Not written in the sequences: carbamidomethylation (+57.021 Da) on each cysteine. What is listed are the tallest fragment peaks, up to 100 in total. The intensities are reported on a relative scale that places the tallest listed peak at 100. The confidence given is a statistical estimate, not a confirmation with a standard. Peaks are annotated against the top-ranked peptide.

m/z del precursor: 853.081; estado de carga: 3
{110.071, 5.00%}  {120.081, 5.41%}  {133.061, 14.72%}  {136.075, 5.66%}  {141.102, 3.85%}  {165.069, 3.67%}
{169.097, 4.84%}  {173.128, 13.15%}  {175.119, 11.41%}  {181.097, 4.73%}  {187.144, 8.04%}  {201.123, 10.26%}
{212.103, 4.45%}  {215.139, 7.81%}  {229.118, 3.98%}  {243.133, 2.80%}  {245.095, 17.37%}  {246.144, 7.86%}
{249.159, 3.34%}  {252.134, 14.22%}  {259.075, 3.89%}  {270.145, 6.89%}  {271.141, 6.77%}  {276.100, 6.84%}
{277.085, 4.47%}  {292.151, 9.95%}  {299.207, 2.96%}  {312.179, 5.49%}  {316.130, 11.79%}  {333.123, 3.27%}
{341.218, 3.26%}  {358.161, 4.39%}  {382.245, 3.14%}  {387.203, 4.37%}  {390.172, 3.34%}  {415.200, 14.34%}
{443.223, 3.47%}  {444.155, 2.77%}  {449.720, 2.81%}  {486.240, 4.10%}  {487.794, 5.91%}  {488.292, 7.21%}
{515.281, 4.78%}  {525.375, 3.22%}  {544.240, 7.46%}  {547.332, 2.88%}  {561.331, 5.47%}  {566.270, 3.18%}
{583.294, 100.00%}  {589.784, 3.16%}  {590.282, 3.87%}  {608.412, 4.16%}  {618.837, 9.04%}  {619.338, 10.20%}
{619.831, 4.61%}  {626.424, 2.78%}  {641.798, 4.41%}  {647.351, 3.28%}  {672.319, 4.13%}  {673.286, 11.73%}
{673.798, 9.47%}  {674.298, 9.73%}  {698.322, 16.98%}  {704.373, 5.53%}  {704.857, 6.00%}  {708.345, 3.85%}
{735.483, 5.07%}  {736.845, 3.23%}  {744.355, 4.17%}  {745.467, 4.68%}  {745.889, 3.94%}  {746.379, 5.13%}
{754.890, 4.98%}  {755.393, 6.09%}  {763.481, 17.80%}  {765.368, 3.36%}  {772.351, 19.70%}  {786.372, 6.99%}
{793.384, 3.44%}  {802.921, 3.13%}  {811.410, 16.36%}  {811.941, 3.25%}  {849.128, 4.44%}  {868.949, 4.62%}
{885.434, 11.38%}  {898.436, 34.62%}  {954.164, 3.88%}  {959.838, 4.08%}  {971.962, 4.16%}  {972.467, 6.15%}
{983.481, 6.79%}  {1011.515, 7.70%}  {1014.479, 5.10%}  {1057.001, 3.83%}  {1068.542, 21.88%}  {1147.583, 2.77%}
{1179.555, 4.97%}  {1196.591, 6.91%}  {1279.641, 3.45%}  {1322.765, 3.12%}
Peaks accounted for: 175.12: y1 +R; 312.18: y2 +H; 486.24: y4 +SS; 583.29: y5 +P; 292.15: y5^2; 698.32: y6 +D; 811.41: y7 +L; 898.44: y8 +S; 449.72: y8^2; 1011.52: y9 +L; 1068.54: y10 +G; 1196.59: y11 +Q; 672.32: y12^2 +M[Oxidation]; 736.85: y13^2 +E; 793.38: y14^2 +I; 971.96: y17^2 +EEV; 1057.00: y19^2 +AV; 786.37: y21^3 +PM[Oxidation]; 201.12: b2 +IS; 744.36: b7; 972.47: b9 +EV; 566.27: y5-NH3; 590.28: y11-NH3^2; 1279.64: y12-CH4SO; 173.13: a2; 215.14: int. IE-CO; 229.12: int. VE; 243.13: int. IE; 245.10: int. PM[Oxidation]; 259.08: int. EM[Oxidation]-H2O; 276.10: int. M[Oxidation]Q; 277.09: int. EM[Oxidation]; 316.13: int. PM[Oxidation]A; 333.12: int. M[Oxidation]QG; 358.16: int. VEE; 390.17: int. IEM[Oxidation]; 415.20: int. PM[Oxidation]AV; 544.24: int. PM[Oxidation]AVE; 673.29: int. PM[Oxidation]AVEE; 110.07: immonium H
First choice: ISPM[Oxidation]AVEEVIEM[Oxidation]QGLSLDPSSHR
Reliability: 99%
Could also be: none
Modifications: oxidation on M4 and oxidation on M12; Calculated monoisotopic mass: 2556.2200 Da; Share of listed intensity explained: 54%; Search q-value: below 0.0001; Order not shown by the fragments: I1-S2, P3-M4, A5-V6, E8-V9

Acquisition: The proteins underwent trypsin digestion. Fragment spectra were generated by HCD and measured on Q Exactive.